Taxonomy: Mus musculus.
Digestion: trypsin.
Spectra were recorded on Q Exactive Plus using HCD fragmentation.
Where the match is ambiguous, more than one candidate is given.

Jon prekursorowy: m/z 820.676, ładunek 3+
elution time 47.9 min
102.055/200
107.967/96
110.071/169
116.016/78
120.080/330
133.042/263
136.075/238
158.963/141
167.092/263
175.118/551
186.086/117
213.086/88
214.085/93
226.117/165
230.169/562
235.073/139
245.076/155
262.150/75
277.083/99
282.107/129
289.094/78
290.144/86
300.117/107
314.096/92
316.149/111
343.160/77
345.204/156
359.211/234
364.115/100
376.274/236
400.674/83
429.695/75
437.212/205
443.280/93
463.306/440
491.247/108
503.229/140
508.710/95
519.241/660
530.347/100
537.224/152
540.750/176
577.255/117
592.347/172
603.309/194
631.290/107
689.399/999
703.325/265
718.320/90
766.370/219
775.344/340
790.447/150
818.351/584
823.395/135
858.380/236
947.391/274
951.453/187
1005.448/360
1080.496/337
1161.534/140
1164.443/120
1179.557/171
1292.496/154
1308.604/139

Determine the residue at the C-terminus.
Arginine, i.e. R.

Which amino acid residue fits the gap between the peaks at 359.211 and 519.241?
Observed difference: 160.030. Matching residue: cysteine (C) with carbamidomethylation. Residue mass: 160.031.

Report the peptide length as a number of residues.
The peptide is 19 residues long.

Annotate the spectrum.
  175.118 y1 +R
  290.144 y2 +D
  437.212 y3 +F
  631.290 y4 +H(cam)
  316.149 y4^2
  718.320 y5 +S
  775.344 y6 +G
  359.211 b1 +(tmt)-E
  519.241 b2 +C(cam)
  703.325 b4 +PS
  818.351 b5 +D
  947.391 b6 +E
  1164.443 b8 +C(cam)G
  1292.496 b10 +AG
  858.380 y7-CH4SO
  1005.448 y8-CH4SO
  1161.534 y10-CH4SO
  491.247 a2
  186.086 int. GAG
  282.107 int. PSD-H2O
  289.094 int. C(cam)GA
  300.117 int. PSD
  102.055 imm(E)
  110.071 imm(H)
  120.080 imm(F)
  133.042 imm(C(cam))
  230.169 cleaved tag

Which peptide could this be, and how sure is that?
(tmt)-EC(cam)PSDEC(cam)GAGVFM(ox)GSH(cam)FDR, 0.90